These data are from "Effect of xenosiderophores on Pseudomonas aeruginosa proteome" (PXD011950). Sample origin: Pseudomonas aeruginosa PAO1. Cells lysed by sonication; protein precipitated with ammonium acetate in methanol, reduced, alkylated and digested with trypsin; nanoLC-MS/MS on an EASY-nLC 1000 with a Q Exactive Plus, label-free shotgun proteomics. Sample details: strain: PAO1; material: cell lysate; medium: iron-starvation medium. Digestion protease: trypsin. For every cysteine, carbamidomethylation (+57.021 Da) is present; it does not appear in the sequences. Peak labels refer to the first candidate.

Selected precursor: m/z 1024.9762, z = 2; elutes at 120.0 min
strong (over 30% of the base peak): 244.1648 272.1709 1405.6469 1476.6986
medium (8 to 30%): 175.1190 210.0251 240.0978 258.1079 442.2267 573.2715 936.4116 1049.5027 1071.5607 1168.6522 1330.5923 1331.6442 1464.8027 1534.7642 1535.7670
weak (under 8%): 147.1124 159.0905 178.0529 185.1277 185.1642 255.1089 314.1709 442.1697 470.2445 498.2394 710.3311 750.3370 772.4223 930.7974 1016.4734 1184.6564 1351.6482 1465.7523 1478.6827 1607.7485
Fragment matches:
147.1124 → y1
750.3370 → y6
936.4116 → y7
1049.5027 → y8
1405.6469 → y11
1476.6986 → y12
1607.7485 → y13
185.1277 → b2
314.1709 → b3
442.2267 → b4
573.2715 → b5
1016.4734 → p-NH3++
240.0978 → internal-EQ-H2O
258.1079 → internal-EQ
470.2445 → internal-PCVL
159.0905 → Imm-W
Peptide call: LAEQMAPCVLWMDEVEK, 99%
Modified residues: only the fixed ones | Molecular formula: C89H141N21O28S3 | Calculated monoisotopic mass: 2047.9417 Da | Error: -1.9 ppm | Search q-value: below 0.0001 | Protein's organism: Pseudomonas aeruginosa | Measured neutral mass: 2047.938 Da